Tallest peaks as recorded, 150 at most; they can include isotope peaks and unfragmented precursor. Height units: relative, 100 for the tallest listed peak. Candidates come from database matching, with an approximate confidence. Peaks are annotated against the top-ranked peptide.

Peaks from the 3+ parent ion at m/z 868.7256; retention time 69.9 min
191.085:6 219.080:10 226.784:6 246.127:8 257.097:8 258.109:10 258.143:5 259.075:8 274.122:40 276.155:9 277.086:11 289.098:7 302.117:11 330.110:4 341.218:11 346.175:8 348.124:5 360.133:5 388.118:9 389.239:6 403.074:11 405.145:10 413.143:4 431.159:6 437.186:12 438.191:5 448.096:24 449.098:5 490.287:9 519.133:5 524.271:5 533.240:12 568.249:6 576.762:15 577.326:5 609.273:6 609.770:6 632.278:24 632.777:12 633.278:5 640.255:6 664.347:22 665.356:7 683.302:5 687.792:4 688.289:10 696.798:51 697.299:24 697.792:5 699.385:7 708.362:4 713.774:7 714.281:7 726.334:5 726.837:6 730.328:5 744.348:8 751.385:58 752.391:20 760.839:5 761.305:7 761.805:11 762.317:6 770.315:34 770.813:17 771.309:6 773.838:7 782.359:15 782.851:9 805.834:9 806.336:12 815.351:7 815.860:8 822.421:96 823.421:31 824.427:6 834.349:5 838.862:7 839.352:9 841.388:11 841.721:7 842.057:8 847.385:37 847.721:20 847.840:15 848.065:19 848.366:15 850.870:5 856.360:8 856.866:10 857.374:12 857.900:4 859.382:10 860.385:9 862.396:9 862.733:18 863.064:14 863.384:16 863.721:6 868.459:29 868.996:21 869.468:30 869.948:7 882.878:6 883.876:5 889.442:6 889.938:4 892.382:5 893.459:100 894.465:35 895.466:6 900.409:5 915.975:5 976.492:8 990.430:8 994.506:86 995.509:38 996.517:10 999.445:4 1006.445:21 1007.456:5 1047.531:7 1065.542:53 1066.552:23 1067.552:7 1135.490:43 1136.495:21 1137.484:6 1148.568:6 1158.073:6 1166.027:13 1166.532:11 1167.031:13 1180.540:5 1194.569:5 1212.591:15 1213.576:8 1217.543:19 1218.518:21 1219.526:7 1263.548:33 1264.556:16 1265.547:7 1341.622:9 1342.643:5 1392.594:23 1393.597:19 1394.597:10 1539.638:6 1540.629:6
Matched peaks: 276.155 -> y2; 389.239 -> y3; 490.287 -> y4; 664.347 -> y6; 751.385 -> y7; 822.421 -> y8; 893.459 -> y9; 994.506 -> y10; 1065.542 -> y11; 1341.622 -> y13; 999.445 -> y18(2+); 1166.027 -> y21(2+); 274.122 -> b2; 437.186 -> b3; 744.348 -> b6; 859.382 -> b7; 1006.445 -> b8; 1135.490 -> b9; 568.249 -> b9(2+); 1263.548 -> b10; 632.278 -> b10(2+); 1392.594 -> b11; 696.798 -> b11(2+); 1539.638 -> b12; 770.315 -> b12(2+); 805.834 -> b13(2+); 856.360 -> b14(2+); 258.143 -> y2-H2O; 976.492 -> y10-H2O; 1047.531 -> y11-H2O; 524.271 -> y11-H2O(2+); 1194.569 -> y12-H2O; 726.837 -> y14-NH3(2+); 990.430 -> y18-H2O(2+); 726.334 -> b6-H2O; 687.792 -> b11-H2O(2+); 688.289 -> b11-NH3(2+); 761.305 -> b12-H2O(2+); 761.805 -> b12-NH3(2+); 847.840 -> b14-NH3(2+); 882.878 -> b15-H2O(2+); 246.127 -> a2; 191.085 -> internal M[Oxidation]A-CO; 219.080 -> internal M[Oxidation]A; 258.109 -> internal EQ; 259.075 -> internal EM[Oxidation]-H2O; 277.086 -> internal EM[Oxidation]; 330.110 -> internal EM[Oxidation]A-H2O; 348.124 -> internal EM[Oxidation]A; 405.145 -> internal QEM[Oxidation]; 438.191 -> b3+i; 632.777 -> b10(2+)+i; 633.278 -> b10(2+)+2i; 665.356 -> y6+i; 697.299 -> b11(2+)+i; 752.391 -> y7+i; 770.813 -> b12(2+)+i; 771.309 -> b12(2+)+2i; 806.336 -> b13(2+)+i; 823.421 -> y8+i; 824.427 -> y8+2i; 856.866 -> b14(2+)+i; 857.374 -> b14(2+)+2i; 860.385 -> b7+i; 894.465 -> y9+i; 895.466 -> y9+2i; 995.509 -> y10+i; 996.517 -> y10+2i; 1007.456 -> b8+i; 1066.552 -> y11+i; 1067.552 -> y11+2i; 1136.495 -> b9+i; 1166.532 -> y21(2+)+i; 1167.031 -> y21(2+)+2i; 1264.556 -> b10+i; 1393.597 -> b11+i; 1394.597 -> b11+2i; 1540.629 -> b12+i
Peptide call: LC[Carbamidomethyl]YVAHDFEQEM[Oxidation]ATAASSSTLEK
Certainty: firm
Modifications: carbamidomethylation on C2 and oxidation on M12; Formula: C110H170N28O41S2; Theoretical neutral mass: 2603.1520 Da; Matched intensity: 66%; Bonds covered: 18 of 22; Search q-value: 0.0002; Protein's organism: Pristionchus pacificus; Observed mass: 2603.155 Da; Residues whose order the peaks leave open: L1-C2, V4-A5, E22-K23

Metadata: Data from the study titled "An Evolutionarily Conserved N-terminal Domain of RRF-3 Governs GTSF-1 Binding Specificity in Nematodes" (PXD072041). Species in the dataset: Caenorhabditis briggsae and Pristionchus pacificus. Sample details: material: whole animals (gravid adults); genotype: wild type; treatment: IgG control (rabbit IgG); time: adult; extract: immunoprecipitation. Digested with trypsin. Instrument: Q Exactive Plus; fragmentation: HCD.